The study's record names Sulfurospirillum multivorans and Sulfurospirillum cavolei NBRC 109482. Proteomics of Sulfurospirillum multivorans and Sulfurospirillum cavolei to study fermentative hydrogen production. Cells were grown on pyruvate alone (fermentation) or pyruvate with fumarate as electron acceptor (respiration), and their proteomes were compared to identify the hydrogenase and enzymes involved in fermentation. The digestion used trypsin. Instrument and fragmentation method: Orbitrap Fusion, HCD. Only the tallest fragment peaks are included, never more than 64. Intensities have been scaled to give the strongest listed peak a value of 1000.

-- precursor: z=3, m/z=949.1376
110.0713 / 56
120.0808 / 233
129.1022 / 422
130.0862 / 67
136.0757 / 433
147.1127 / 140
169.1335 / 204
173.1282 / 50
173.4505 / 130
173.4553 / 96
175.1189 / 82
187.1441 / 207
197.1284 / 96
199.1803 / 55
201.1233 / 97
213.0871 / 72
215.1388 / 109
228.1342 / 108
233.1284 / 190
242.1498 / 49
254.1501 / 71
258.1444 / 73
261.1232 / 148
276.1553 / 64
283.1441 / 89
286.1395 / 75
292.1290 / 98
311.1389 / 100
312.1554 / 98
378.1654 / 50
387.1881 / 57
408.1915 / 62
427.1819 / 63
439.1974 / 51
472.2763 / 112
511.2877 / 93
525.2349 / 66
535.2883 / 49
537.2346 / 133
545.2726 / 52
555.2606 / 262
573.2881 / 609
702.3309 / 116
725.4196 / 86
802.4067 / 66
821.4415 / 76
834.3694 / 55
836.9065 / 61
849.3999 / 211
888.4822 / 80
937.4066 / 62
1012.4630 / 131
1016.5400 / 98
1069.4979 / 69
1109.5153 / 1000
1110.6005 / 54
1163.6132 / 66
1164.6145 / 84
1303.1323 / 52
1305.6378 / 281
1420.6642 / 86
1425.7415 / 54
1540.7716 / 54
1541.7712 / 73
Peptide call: TIKEPGVYQFYVDPVPYFEPAEEK
ID confidence: 0.99
Other candidates: n/a
Modified residues: none | Error: +0.4 ppm | Bonds covered: 15 of 23 | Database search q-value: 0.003 | Protein match: Periplasmic component of nickel/cobalt ECF transporter, NikK (SMUL_1631, A0AA86AMC1) | Position in protein: 90-113 | Taxon: Sulfurospirillum multivorans | Specificity: one end was not made by the enzyme
Fragment assignments:
120.0808	imm F
129.1022	y1-H2O+
130.0862	y1-NH3+
136.0757	imm Y
147.1127	y1+
187.1441	a2+
197.1284	b2-H2O+
213.0871	int. DP
215.1388	b2+
233.1284	int. PY-CO
254.1501	int. PGV
258.1444	y2-H2O+
261.1232	int. PY
276.1553	y2+
283.1441	int. FY-CO
292.1290	int. YQ
311.1389	int. FY
312.1554	int. VDP
378.1654	int. YVD
387.1881	y3-H2O+
408.1915	int. PYF
427.1819	int. EPAE
439.1974	int. YQF
472.2763	b4+
525.2349	int. FYVD
537.2346	int. PYFE
545.2726	int. PGVYQ
555.2606	y9++
573.2881	y5+
702.3309	y6+
725.4196	b7+
849.3999	y7+
888.4822	b8+
1012.4630	y8+
1016.5400	b9+
1109.5153	y9+
1163.6132	b10+
1164.6145	b10+ M+1
1305.6378	y11+
1420.6642	y12+
1425.7415	b12+
1540.7716	b13+
1541.7712	b13+ M+1